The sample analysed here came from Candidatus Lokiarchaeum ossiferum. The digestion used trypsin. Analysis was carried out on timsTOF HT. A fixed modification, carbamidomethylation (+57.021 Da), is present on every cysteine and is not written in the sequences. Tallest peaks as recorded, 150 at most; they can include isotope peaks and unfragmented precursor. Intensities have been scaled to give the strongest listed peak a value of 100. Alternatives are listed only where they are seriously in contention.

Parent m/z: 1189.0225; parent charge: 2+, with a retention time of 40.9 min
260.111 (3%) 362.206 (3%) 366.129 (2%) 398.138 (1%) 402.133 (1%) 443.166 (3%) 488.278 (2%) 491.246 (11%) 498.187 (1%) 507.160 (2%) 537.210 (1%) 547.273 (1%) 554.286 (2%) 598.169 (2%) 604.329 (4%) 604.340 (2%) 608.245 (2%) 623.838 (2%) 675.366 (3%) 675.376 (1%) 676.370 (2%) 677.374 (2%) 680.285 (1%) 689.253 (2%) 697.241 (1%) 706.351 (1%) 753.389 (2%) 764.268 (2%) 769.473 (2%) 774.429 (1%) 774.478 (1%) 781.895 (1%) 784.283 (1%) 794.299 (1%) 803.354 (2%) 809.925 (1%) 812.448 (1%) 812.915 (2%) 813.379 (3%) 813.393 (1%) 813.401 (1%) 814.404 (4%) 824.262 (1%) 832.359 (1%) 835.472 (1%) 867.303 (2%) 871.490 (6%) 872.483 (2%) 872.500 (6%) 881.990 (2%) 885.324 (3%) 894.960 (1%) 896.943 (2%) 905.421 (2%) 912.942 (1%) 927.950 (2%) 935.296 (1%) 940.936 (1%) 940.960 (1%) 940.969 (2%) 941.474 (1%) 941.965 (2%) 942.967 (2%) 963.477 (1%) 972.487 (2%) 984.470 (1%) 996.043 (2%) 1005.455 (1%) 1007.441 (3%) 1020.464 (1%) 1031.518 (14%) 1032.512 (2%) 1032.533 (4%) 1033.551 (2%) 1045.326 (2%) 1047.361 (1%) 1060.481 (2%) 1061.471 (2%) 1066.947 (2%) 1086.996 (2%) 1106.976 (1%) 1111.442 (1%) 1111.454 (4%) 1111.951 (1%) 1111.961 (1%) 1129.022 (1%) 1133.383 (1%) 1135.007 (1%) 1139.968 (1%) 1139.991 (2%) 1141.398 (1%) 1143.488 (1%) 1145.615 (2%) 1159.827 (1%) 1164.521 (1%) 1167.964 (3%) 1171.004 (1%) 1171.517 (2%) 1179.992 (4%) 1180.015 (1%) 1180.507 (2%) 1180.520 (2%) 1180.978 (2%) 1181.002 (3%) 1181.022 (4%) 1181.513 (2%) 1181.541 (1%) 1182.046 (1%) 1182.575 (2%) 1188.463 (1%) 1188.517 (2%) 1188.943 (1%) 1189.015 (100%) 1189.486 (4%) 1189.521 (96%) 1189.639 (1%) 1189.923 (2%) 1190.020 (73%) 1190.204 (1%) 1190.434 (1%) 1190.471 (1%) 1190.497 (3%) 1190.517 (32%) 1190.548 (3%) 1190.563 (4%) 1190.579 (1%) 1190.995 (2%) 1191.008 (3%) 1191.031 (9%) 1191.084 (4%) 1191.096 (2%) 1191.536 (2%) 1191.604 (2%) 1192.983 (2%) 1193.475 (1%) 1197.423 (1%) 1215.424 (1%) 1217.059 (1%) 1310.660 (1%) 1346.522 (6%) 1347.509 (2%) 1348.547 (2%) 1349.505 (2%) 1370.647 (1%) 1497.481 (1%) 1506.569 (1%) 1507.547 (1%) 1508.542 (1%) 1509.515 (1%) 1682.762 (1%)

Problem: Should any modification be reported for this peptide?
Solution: No, none.

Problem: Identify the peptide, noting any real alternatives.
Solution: VCYNCSTCSTICPVALETGGK (confident, 99%)

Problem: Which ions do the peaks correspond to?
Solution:
| m/z | ion |
|---|---|
| 362.206 | y4 |
| 491.246 | y5 |
| 604.329 | y6 |
| 675.366 | y7 |
| 774.429 | y8 |
| 871.490 | y9 |
| 1031.518 | y10 |
| 260.111 | b2 |
| 537.210 | b4 |
| 697.241 | b5 |
| 784.283 | b6 |
| 885.324 | b7 |
| 1346.522 | b11 |
| 1506.569 | b12 |
| 867.303 | b7-18 |
| 1215.424 | b10-18 |
| 1180.015 | p-18^2+ |
| 1180.520 | p-17^2+ |
| 1189.015 | p^2+ |
| 676.370 | y7 isotope |
| 872.500 | y9 isotope |
| 1032.512 | y10 isotope |
| 1180.507 | p-18^2+ isotope |
| 1181.002 | p-18^2+ 2nd isotope |
| 1181.022 | p-17^2+ isotope |
| 1181.513 | p-18^2+ 3rd isotope |
| 1189.521 | p^2+ isotope |
| 1190.020 | p^2+ 2nd isotope |

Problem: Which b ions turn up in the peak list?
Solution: b2, b4, b5, b6, b7, b11 and b12.

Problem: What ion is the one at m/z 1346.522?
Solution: m/z: 1346.522 | Ion: b11 | Description: the first 11 residues (VCYNCSTCSTI), charge 1+

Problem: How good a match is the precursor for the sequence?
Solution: Taking 1189.0182 as the calculated m/z, the error equals +3.6 ppm.